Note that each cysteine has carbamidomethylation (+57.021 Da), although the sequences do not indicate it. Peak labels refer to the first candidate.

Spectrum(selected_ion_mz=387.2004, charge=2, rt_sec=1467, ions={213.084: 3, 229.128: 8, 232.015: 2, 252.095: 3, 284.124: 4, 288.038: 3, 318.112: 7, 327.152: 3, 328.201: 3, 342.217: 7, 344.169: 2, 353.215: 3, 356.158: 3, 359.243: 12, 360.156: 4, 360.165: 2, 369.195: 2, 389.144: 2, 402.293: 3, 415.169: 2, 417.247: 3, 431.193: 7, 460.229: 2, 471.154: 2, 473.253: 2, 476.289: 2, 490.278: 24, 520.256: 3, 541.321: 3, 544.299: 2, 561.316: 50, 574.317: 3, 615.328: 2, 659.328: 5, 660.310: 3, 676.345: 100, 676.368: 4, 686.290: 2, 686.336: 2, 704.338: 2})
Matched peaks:
y6+ 676.345
y5+ 561.316
y4+ 490.278
y3+ 359.243
y2-NH3+ 229.128
y3-NH3+ 342.217
int. DAML 431.193
int. DAM 318.112
y6-NH3+ 659.328
b3+ 284.124
b2+ 213.084
b4+ 415.169
y5-NH3+ 544.299
y4-NH3+ 473.253
Proposed sequence: PDAMLAR, 0.95
Calculated mass: 772.3902 Da; Matched intensity: 77%; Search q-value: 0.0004; Protein match: Inner membrane protein (CCNA_00072, A0A0H3C2N3); Location: 224-230; Taxon: Caulobacter vibrioides; Neutral mass: 772.386 Da; Termini: one end was not made by the enzyme; Order taken from the database: L5-R7

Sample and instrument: Species of origin: Caulobacter vibrioides NA1000. Digestion of the proteins employed trypsin. The instrument used was timsTOF Pro.